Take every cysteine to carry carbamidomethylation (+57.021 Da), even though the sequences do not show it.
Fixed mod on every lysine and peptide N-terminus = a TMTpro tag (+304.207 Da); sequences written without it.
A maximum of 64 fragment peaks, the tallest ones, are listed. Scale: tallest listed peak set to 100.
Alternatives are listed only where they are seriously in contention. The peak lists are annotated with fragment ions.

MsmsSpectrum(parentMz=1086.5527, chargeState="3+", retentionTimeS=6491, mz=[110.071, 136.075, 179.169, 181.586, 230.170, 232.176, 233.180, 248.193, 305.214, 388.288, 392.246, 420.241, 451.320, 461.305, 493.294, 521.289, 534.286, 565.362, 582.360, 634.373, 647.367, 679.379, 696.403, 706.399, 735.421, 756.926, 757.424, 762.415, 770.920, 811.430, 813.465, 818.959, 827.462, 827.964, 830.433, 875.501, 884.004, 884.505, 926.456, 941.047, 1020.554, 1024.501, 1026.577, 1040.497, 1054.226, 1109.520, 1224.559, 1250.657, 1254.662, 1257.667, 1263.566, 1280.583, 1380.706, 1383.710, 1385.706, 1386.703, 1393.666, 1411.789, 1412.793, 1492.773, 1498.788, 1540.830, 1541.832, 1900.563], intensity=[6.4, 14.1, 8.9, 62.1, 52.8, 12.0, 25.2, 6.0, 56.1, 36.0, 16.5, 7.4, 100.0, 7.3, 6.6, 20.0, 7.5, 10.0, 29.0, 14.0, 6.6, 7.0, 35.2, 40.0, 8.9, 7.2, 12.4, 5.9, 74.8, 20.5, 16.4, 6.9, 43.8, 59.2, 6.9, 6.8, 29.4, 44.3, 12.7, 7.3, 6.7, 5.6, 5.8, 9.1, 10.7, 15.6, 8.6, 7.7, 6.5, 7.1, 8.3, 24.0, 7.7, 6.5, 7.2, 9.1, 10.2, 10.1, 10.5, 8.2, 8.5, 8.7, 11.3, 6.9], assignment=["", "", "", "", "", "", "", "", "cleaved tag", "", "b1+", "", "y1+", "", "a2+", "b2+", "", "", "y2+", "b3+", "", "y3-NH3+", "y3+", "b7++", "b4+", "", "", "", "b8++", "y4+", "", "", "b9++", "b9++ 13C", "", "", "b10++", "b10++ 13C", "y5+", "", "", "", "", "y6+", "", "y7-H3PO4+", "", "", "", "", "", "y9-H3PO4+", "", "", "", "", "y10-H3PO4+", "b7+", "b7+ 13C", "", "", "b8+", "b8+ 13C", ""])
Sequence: SELTKEDEILLGNS[Phospho]NDDNMK
Confidence in the match: very strong, 99%
Modifications: phosphorylation on S14 | Molecular formula: C116[13C]21H229N28[15N]6O51PS | Monoisotopic mass: 3256.6356 Da | Share of listed intensity explained: 61% | Bond coverage: 14 of 19 | Protein: Uncharacterized protein (PF3D7_0706500, C0H4L6)

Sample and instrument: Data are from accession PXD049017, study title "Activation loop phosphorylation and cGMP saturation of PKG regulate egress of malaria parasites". The sample analysed here came from Plasmodium falciparum 3D7. Sample conditions: strain: 3D7; material: schizonts; treatment: compound 2 for 2 h then washout for 15 min; extract: phosphopeptides (SMOAC TiO2 and Fe-NTA), high pH reversed-phase fraction; tmt mix: PKG-GFP control, pkg T695A and pkg T695E lines (rapamycin treated), 3 biological x 2 technical replicates; fraction: 4. Digestion was done with trypsin. Fragment spectra were generated by HCD and measured on Orbitrap Eclipse.